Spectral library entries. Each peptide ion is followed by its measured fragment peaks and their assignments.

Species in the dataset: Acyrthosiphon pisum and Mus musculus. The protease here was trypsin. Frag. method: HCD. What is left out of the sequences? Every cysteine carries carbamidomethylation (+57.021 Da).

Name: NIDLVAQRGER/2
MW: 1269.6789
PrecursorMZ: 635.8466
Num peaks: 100
112.087 11 R-NH3 immonium
112.112 4
115.087 3
128.128 3
140.107 4
141.102 4
155.118 7
158.092 3 y1-NH3
175.119 50 y1
178.053 4
183.113 8
183.149 4
185.165 12 int(LV-CO)
200.139 59 a2
201.123 3 int(ID-CO)
213.160 10 int(LV)
223.144 3
228.134 23 b2
229.118 6 int(ID)
229.155 52
241.155 4
313.176 3
326.134 5 b3-NH3
340.187 3
343.161 26 b3
358.694 4 y6^2
361.183 8 y3
391.690 4
392.192 8
392.691 10
408.228 4 y7^2
456.244 7 b4
464.770 79 y8^2
500.259 3 y4-NH3
507.237 9
507.737 22
522.283 9 y9^2
542.268 3
548.294 3
555.273 7
560.279 3
563.779 7
564.279 34
568.282 7
568.775 3
570.280 9
576.286 3
576.786 14
577.287 100
578.826 6 y10^2
583.818 9
613.279 10
618.328 5
626.842 7 precursor-H2O^2
627.334 33 precursor-NH3^2
628.316 8 y5-NH3
656.348 5
659.348 3
674.359 4
699.353 41 y6-NH3
716.380 9 y6
754.421 4
757.317 3
765.347 5
766.349 10
767.348 13
772.431 4
784.375 3
798.422 27 y7-NH3
815.448 6 y7
840.354 4
853.385 4
857.368 3
858.366 5
871.396 3
878.380 3
887.459 6
894.391 4
895.392 12
896.392 21
910.512 3 b8
911.506 16 y8-NH3
912.419 3
913.418 5
928.532 5 y8
953.435 4
954.434 4
971.449 3
979.447 3
983.528 8
996.442 7
997.442 18
1001.539 5
1014.468 5
1026.534 46 y9-NH3
1043.560 12 y9
1068.581 11 a10
1096.577 13 b10
1114.591 10
1149.603 6
Confidence in the match: near certain, 99%

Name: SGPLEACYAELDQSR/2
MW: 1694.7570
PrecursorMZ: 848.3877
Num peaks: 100
110.071 11
112.087 2 R-NH3 immonium
115.021 2
115.087 4
116.071 3
120.081 9
126.128 11
126.834 3
127.087 5 int(GP-CO)
127.125 13
127.131 13
128.128 14
128.134 18
129.102 4
129.131 17
133.043 4 C(cam) immonium
134.148 10
134.727 4
134.993 2
136.076 6 Y immonium
145.061 2 b2
149.066 2
155.082 8 int(GP)
158.092 4 y1-NH3
160.043 4
173.092 2 int(EA-CO)
175.119 16 y1
178.053 21
183.149 30 int(PL-CO)
201.087 2 int(EA)
210.025 16
211.144 13 int(PL)
224.103 6 b3-H2O
228.171 2
230.170 2
232.075 2 int(AC)
233.165 5
240.171 2
242.114 36 b3
243.134 3 int(LE)
245.124 2 y2-NH3
246.156 4
253.130 2
262.151 5 y2
268.166 5 int(GPL)
296.106 2 int(CY-CO)
305.215 2
308.124 4
309.193 2
324.101 2 int(CY)
325.150 2
326.135 3
327.203 17 a4
337.187 4 b4-H2O
340.187 17 int(PLE)
343.107 2
353.145 2
355.198 7 b4
364.150 2 int(YAE)
372.199 2 y3-H2O
373.184 3 y3-NH3
390.210 35 y3
393.213 2
395.139 4 int(ACY)
397.209 3 int(GPLE)
411.224 8 int(PLEA)
420.223 2
438.235 3
439.219 3
451.320 4
456.246 4 a5
466.229 7 b5-H2O
484.240 5 b5
488.210 3 y4-NH3
505.237 8 y4
524.181 2 int(EACY)
537.266 4 b6-H2O
555.278 2 b6
595.218 3
601.294 2 y5-NH3
618.321 20 y5
729.353 2 y6-H2O
747.363 17 y6
818.400 35 y7
888.515 2
973.492 2
981.464 43 y8
1037.484 2
1050.485 2
1109.540 3
1121.523 3
1123.484 3 y9-H2O
1124.469 4 y9-NH3
1141.495 68 y9
1194.521 3 y10-H2O
1195.508 2 y10-NH3
1212.532 100 y10
1323.564 12 y11-H2O
1341.575 61 y11
1454.660 15 y12
Confidence in the match: near certain, 99%

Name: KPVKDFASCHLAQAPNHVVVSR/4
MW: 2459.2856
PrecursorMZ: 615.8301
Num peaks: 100
110.071 100 H immonium
115.021 5
120.081 7 F immonium
126.128 22
127.125 27
128.134 33
129.102 48
129.132 31
129.138 35
130.135 33
133.043 10 C(cam) immonium
134.148 27
134.993 8
136.076 9
150.988 11
153.004 5
160.043 7
167.020 5
169.134 20 int(PV-CO)
175.119 21 y1
178.053 35
197.128 6 int(PV)
200.103 8 int(AQ)
210.025 59
212.021 8
212.041 4
212.103 7 int(PN)
215.139 6
221.030 6
226.020 14
226.155 5 b2
228.016 7
230.170 8
245.124 4 y2-NH3
251.150 5 int(HL)
253.057 11
262.151 6 y2
305.214 5
307.213 7 b3-H2O
313.187 4 int(LAQ)
325.223 6 b3
347.124 6
348.711 7 y6^2
361.220 10 y3
388.288 5
451.320 17
454.259 12 y8^2
460.288 53 y4
476.934 4
489.777 8 y9^2
521.743 5
522.358 7
544.867 4
552.346 6
559.356 37 y5
562.847 11
571.792 9
578.283 4
579.379 9
582.826 5
583.824 7
585.789 10 b10^2
589.325 9 y11^2
603.378 6
619.649 5
625.321 4
628.334 4
642.332 6 b11^2
645.868 4 y12^2
646.370 5 int(PNHVVV)
677.851 7 b12^2
682.387 8
696.415 15 y6
712.698 8 y19^3
713.881 4
714.396 6 y13^2
731.436 5
733.371 4 b13-NH3^2
741.880 7 b13^2
777.398 11 b14^2
810.459 9 y7
818.897 4
846.359 5
866.438 5
874.431 4 b16-NH3^2
882.945 8 b16^2
890.484 6 y8-NH3
907.511 45 y8
961.521 4 y9-NH3
978.549 16 y9
1004.494 5 y18^2
1033.516 5 b9
1068.543 6 y19^2
1069.567 5
1073.580 10
1074.580 12
1106.608 9 y10
1177.644 14 y11
1229.580 4
1290.729 6 y12
Confidence in the match: near certain, 99%

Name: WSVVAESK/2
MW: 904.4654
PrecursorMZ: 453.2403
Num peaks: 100
110.071 22
112.087 2
115.021 3
115.087 1
116.016 2
120.081 7
126.128 9
127.125 9
128.134 13
129.102 24 y1-H2O
129.131 12
130.065 41
130.086 10 y1-NH3
130.135 14
132.081 28
133.043 5
134.148 6
134.993 3
136.076 10
141.102 2
142.065 5
143.118 3
147.113 13 y1
156.081 7
158.092 2
159.092 100 W immonium
159.113 6
160.043 5
160.076 4
170.060 48
171.113 9
171.149 4
174.091 3
175.119 8
176.020 2
178.053 5
183.092 2
183.113 2
184.076 2
184.112 4
186.128 2
187.087 2
187.108 11
198.124 2
199.108 3
199.144 5
201.087 7
201.102 4
210.025 9
216.134 9 y2-H2O
217.118 2 y2-NH3
228.113 4
229.097 6
230.170 2
234.145 46 y2
239.082 4
246.124 4 a2
252.109 2
256.108 7 b2-H2O
257.092 12
264.072 23
268.166 2 int(SVV-H2O)
270.181 4 int(VVA)
274.119 5 b2
286.176 10 int(SVV)
288.119 4 int(AES)
296.161 2
300.156 6 int(VAE)
300.171 3
305.214 6
310.156 1
327.167 2
328.166 12
338.150 2
339.203 2
345.177 17 y3-H2O
355.177 3 b3-H2O
356.161 5
357.213 5 int(SVVA)
363.188 11 y3
369.176 3
387.187 3 int(VAES)
388.289 3
398.204 1
399.225 2 int(VVAE)
416.214 4 y4-H2O
427.235 2
434.225 28 y4
438.174 4
451.320 6
455.229 4
486.256 3
498.271 3
515.284 2 y5-H2O
519.805 2
533.293 26 y5
535.267 2
632.361 15 y6
701.383 3 y7-H2O
719.393 25 y7
Confidence in the match: near certain, 99%

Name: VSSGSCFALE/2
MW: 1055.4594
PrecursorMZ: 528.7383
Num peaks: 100
110.071 40
116.017 6
120.081 67 F immonium
123.989 3
126.128 9
127.125 11
129.138 10
130.050 38 y1-H2O
130.135 11
133.043 12 C(cam) immonium
134.148 6
134.993 16
136.076 15
145.061 2
148.061 100 y1
157.134 12
159.113 12 a2
169.097 3 b2-H2O
175.119 6
178.053 12
185.129 7
187.108 10 b2
191.118 2
195.088 4
210.026 24
214.082 4 int(SSG-H2O)
219.113 6
231.109 2
232.093 3 int(SSG)
235.119 3
243.134 3 y2-H2O
248.070 6
256.129 3 b3-H2O
261.145 34 y2
280.112 8
283.104 4
287.081 4 int(GSC-H2O)
301.115 5
304.129 3
305.092 4 int(GSC)
305.215 3
308.107 10
319.125 3 int(SSGS)
370.136 3
370.225 4
374.113 5
379.144 16 int(CFA)
382.173 3
392.124 3 int(SGSC)
392.247 9
395.139 5 int(SCF)
400.183 4 b5-H2O
417.210 3
426.108 4
427.247 5
430.173 4
435.220 5
443.135 3
444.118 3
448.162 3
461.145 5
461.757 2
463.161 6
466.175 4 int(SCFA)
469.205 5
477.336 3
479.156 4
487.216 5
493.265 3
499.194 3
500.178 3
505.331 12
507.262 5
511.198 2
517.206 3
521.182 4
523.198 3
539.193 3
542.203 6
543.187 2
550.229 3 a6
560.214 19 b6-H2O
578.224 12 b6
590.204 6
591.185 3
592.219 7
605.272 4
608.214 6
610.230 4
626.225 3
653.316 3
661.240 8
662.219 2
679.249 7
689.272 4
697.256 6
707.283 5 b7-H2O
725.292 5 b7
778.319 3 b8-H2O
883.353 3
Confidence in the match: near certain, 98%